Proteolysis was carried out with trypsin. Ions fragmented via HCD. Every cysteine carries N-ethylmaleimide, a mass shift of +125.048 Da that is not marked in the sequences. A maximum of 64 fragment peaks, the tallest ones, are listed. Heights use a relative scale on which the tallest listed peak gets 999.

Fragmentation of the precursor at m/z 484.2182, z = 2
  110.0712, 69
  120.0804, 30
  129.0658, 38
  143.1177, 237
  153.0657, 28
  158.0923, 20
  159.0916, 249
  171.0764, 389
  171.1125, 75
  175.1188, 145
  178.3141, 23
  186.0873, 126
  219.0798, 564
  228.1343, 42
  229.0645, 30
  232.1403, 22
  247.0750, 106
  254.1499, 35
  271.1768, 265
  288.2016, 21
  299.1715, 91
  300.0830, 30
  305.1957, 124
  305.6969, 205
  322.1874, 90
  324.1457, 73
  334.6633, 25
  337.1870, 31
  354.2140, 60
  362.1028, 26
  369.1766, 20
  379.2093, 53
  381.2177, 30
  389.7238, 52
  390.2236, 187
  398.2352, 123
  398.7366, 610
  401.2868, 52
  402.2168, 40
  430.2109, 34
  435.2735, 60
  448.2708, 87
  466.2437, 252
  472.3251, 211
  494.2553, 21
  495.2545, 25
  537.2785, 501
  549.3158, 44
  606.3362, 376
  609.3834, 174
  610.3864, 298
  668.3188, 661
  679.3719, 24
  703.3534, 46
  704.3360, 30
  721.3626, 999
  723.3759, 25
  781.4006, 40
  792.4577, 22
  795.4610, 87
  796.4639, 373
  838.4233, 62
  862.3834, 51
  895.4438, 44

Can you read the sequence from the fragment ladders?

Precursor: m/z 484.2182; charge: 2+; neutral mass: 966.422 Da.

Here is the y series, read from the C-terminus and starting from water plus a proton (19.018):
y1 175.1188: +156.1010 = R
y2 322.1874: +147.0686 = F
y3 435.2735: +113.0861 = L/I
y4 549.3158: +114.0423 = N
y5 606.3362: +57.0204 = G
y6 721.3626: +115.0264 = D
How far from the last y ion to MH+? 246.07 = a gap consistent with D + M

b ions in order from the N-terminus, measured from a proton (1.007):
b2 247.0750: +246.0677 = a gap consistent with D + M
b3 362.1028: +115.0278 = D

Combined: <246.0677>DGNLFR. These steps give only the mass of each gap. Each L may be isoleucine.

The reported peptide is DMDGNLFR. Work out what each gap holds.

246.0677 = DM (calculated 246.067)
Calculated mass 966.423 Da; observed 966.422 Da.

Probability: 0.99
Assigned peaks: imm. F (120.08), y1-NH3 (158.09), y1 (175.12), a2 (219.08), b2-H2O (229.06), b2 (247.08), y2 (322.19), b3 (362.10), y3 (435.27), y4 (549.32), y5 (606.34), y6-H2O (703.35), y6-NH3 (704.34), y6 (721.36)
Probably co-isolated: AGGLMASFGR/2 at m/z 483.74, with b2 (129.07), b3 (186.09), y2 (232.14), b4 (299.17), y3 (379.21), b5 (430.21), y4 (466.24), y5 (537.28), y6 (668.32), y7 (781.40), y8 (838.42), y9 (895.44)